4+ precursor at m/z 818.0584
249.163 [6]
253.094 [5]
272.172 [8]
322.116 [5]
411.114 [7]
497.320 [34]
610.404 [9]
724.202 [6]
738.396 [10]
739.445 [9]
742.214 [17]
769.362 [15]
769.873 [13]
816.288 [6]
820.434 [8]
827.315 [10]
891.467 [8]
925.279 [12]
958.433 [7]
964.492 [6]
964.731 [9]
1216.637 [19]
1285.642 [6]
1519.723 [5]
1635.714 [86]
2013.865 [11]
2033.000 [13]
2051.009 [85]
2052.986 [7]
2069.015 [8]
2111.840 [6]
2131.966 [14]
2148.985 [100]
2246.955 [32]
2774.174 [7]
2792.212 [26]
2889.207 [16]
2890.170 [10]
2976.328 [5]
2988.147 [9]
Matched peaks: 272.172 y2 +PR, 497.320 y4 +PK, 249.163 y4++, 610.404 y5 +L, 739.445 y6 +E, 2246.955 y18, 2148.985 y18-H3PO4, 925.279 b8-H3PO4, 253.094 a2
Top hit: IS[+79.9663]DSES[+79.9663]EDPPRHQAS[+79.9663]DS[+79.9663]ENEELPKPR (0.20); alternatively IS[+79.9663]DS[+79.9663]ESEDPPRHQAS[+79.9663]DS[+79.9663]ENEELPKPR (0.20); alternatively ISDS[+79.9663]ES[+79.9663]EDPPRHQAS[+79.9663]DS[+79.9663]ENEELPKPR (0.15)
The site of the modification is ambiguous.

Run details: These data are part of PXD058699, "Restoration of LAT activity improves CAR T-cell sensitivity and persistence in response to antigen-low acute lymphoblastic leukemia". Species of origin: Homo sapiens. Digest: trypsin. Measurements were performed with Q Exactive HF-X as the instrument. These are deconvoluted peaks, so an ion of higher charge, the precursor included, can appear at its 1+ m/z.